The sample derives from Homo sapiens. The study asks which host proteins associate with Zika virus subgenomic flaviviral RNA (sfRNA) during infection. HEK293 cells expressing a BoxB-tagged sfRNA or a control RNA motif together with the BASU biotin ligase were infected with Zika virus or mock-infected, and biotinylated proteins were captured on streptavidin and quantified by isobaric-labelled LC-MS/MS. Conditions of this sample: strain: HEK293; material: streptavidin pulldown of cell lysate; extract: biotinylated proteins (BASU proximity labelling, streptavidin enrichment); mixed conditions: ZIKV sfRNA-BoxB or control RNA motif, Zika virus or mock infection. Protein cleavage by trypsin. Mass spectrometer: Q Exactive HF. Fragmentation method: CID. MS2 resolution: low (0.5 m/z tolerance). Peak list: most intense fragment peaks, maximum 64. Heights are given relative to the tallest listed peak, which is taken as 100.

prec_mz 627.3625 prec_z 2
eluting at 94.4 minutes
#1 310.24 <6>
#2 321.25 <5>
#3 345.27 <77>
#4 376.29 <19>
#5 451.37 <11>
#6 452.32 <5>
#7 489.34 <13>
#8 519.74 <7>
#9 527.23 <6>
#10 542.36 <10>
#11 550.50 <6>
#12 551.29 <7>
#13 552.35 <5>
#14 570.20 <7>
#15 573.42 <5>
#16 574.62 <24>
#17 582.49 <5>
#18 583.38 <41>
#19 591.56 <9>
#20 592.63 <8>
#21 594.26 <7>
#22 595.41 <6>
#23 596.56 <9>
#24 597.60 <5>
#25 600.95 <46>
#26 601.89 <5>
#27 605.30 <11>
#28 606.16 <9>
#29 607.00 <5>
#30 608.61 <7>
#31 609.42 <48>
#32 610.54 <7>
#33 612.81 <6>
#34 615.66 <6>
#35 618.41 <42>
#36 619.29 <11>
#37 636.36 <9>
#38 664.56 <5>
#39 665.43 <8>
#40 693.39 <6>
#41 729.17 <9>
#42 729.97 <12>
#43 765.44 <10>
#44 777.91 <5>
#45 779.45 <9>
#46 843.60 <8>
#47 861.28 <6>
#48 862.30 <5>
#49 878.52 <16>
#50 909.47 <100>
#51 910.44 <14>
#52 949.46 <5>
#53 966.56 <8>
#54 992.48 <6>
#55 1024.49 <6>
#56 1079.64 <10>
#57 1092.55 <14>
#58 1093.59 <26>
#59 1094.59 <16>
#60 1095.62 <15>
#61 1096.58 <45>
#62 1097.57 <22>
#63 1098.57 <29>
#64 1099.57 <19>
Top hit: [TMTpro]-ALFGTDGIR
Confidence: almost certain, 99%
Mods: a TMTpro tag on the N-terminus | Molecular formula: C50[13C]7H93N13[15N]2O16 | Protein match: Nucleoside diphosphate kinase homolog 7 (NME7, Q9Y5B8) | Precursor neutral mass: 1252.710 Da | Residues whose order the peaks leave open: T5-D6
Interpreted peaks:
- b6, 909.47
- y3, 345.27
- b1, 376.29
- y8, 878.52
- b6 isotope, 910.44
- b2, 489.34
- b8, 1079.64
- y7, 765.44
- b3, 636.36
- b7, 966.56
- a4, 665.43
- b4, 693.39